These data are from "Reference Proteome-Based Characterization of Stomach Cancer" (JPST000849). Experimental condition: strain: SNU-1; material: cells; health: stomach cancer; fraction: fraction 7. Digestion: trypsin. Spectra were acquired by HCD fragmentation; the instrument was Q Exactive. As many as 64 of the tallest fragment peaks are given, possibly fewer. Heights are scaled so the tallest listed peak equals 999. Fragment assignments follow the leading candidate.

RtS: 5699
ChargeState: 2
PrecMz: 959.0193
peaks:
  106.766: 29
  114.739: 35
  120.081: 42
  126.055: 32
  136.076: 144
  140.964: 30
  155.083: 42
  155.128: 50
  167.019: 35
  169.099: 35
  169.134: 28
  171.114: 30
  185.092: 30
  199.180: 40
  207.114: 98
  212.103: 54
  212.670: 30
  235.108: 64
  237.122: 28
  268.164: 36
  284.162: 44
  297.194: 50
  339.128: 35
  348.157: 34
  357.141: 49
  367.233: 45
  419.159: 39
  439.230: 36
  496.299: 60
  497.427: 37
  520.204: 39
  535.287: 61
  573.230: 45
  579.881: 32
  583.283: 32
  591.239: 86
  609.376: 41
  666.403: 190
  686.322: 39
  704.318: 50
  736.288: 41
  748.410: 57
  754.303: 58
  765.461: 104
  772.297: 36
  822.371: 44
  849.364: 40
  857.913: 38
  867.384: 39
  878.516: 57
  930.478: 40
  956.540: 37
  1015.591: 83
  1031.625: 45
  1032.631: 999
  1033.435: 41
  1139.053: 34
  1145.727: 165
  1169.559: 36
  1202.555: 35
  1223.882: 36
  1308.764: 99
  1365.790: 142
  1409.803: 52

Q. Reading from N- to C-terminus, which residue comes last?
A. Lysine (K).

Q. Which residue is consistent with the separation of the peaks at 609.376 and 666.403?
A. The residue matching the gap of 57.027 is glycine (G), residue mass 57.021.

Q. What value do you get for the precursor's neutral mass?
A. 1916.024 Da; that is (m/z − 1.00728) times 2.

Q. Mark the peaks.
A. 155.128 is y1 +K[+8.0142], 496.299 is y4 +NNI, 609.376 is y5 +L, 666.403 is y6 +G, 765.461 is y7 +V, 1032.631 is y10 +PGI, 1145.727 is y11 +L, 1308.764 is y12 +Y, 1409.803 is y13 +T, 235.108 is b2 +AY, 1015.591 is y10-NH3, 591.239 is b6-H2O, 754.303 is b7-H2O, 867.384 is b8-H2O, 207.114 is a2, 155.083 is int(PG), 171.114 is int(GI), 268.164 is int(LPG), 367.233 is int(PGIV), 136.076 is Imm-Y

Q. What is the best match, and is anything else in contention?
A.
1) AYDGTTYLPGIVGLNNIK[+8.0142]	very strong